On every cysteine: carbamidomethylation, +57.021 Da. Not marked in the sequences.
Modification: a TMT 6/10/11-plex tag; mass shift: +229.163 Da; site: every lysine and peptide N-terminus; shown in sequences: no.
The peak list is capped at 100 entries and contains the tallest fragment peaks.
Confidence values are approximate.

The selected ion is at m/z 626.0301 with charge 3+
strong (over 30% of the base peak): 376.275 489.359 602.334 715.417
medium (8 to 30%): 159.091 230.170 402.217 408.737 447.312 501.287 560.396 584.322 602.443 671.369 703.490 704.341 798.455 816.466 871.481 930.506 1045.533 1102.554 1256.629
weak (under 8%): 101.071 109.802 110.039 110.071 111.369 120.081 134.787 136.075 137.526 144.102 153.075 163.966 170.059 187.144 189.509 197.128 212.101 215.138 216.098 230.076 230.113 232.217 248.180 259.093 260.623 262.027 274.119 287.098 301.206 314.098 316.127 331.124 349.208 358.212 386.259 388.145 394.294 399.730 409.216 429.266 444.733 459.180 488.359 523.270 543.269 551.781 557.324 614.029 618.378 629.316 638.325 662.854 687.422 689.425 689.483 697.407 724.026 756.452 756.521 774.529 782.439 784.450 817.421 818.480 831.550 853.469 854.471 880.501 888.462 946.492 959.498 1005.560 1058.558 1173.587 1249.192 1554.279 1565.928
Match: GDVTITNDGATILK [0.99]
PTMs: only the fixed ones; Calculated mass: 1875.0719 Da; Matched intensity: 61%; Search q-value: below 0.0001; Precursor neutral mass: 1875.068 Da; Residues the ladder does not order: G1-D2
Fragment ions: 376.275 y1, 489.359 y2, 602.443 y3, 703.490 y4, 774.529 y5, 831.550 y6, 402.217 b2, 501.287 b3, 602.334 b4, 715.417 b5, 816.466 b6, 930.506 b7, 1045.533 b8, 1102.554 b9, 1173.587 b10, 756.521 y5-H2O, 584.322 b4-H2O, 697.407 b5-H2O, 798.455 b6-H2O, 1256.629 b11-H2O, 687.422 a5, 187.144 int. TI-CO, 197.128 int. TI-H2O, 212.101 int. GAT-H2O, 215.138 int. TI, 216.098 int. TN, 230.076 int. ND, 230.113 int. GAT, 287.098 int. NDG, 331.124 int. TND, 388.145 int. TNDG, 230.170 cleaved tag

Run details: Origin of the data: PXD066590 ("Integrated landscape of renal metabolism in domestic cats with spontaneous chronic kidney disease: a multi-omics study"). The specimen is from Felis catus. Sample details: material: kidney medulla. Peptides were produced with trypsin as the protease. Analysis was carried out on Orbitrap Fusion Lumos.